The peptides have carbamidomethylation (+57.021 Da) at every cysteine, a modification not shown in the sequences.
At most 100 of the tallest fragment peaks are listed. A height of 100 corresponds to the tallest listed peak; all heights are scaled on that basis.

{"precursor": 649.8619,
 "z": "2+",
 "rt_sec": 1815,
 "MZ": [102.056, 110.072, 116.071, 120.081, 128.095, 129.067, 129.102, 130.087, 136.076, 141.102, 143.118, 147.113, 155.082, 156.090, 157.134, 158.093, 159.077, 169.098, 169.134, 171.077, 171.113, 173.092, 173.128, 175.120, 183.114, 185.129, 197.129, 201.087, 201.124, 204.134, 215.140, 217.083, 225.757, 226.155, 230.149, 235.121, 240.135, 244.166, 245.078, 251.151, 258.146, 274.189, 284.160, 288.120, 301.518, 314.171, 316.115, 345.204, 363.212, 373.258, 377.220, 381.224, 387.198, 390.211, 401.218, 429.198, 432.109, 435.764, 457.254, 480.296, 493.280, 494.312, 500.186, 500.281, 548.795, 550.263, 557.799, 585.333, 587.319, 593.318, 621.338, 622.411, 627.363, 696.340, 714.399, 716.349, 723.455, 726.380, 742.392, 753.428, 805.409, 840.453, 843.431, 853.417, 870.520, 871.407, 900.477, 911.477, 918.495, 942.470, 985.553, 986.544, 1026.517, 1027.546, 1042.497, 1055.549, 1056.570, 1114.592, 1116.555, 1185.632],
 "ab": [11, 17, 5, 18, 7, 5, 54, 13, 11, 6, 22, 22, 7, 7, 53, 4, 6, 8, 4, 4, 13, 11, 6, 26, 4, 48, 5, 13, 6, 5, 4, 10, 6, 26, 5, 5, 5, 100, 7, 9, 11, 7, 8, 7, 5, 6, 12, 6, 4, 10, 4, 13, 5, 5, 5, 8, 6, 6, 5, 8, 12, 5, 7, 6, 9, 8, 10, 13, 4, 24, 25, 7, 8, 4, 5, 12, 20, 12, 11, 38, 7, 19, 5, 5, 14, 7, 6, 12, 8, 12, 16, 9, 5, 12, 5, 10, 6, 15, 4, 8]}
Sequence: IAEDFTKLHPK (confidence 0.99)
Monoisotopic mass: 1297.7030 Da
Precursor error: +4.8 ppm
Intensity explained: 56%
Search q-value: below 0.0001
Protein's organism: Streptomyces peucetius
Observed mass: 1297.709 Da
Assigned peaks:
102.056 → imm E
110.072 → imm H
120.081 → imm F
129.102 → y(1)-18
130.087 → y(1)-17
147.113 → y(1)
157.134 → a(2)
173.092 → internal AE-28
185.129 → b(2)
201.087 → internal AE
217.083 → internal ED-28
226.155 → y(2)-18
230.149 → internal TK
235.121 → internal HP
244.166 → y(2)
245.078 → internal ED
251.151 → internal LH
314.171 → b(3)
316.115 → internal AED
363.212 → y(3)-18
377.220 → internal FTK
381.224 → y(3)
429.198 → b(4)
435.764 → y(7)^2
480.296 → internal TKLH
493.280 → y(8)^2
494.312 → y(4)
548.795 → y(9)-18^2
557.799 → y(9)^2
593.318 → y(10)^2
622.411 → y(5)
723.455 → y(6)
805.409 → b(7)
870.520 → y(7)
900.477 → b(8)-18
918.495 → b(8)
985.553 → y(8)
1055.549 → b(9)
1114.592 → y(9)
1185.632 → y(10)

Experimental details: The biological source of the sample is Streptomyces peucetius subsp. caesius. For digestion, trypsin was used. Mass spectrometer: Q Exactive HF. Fragmentation method: HCD.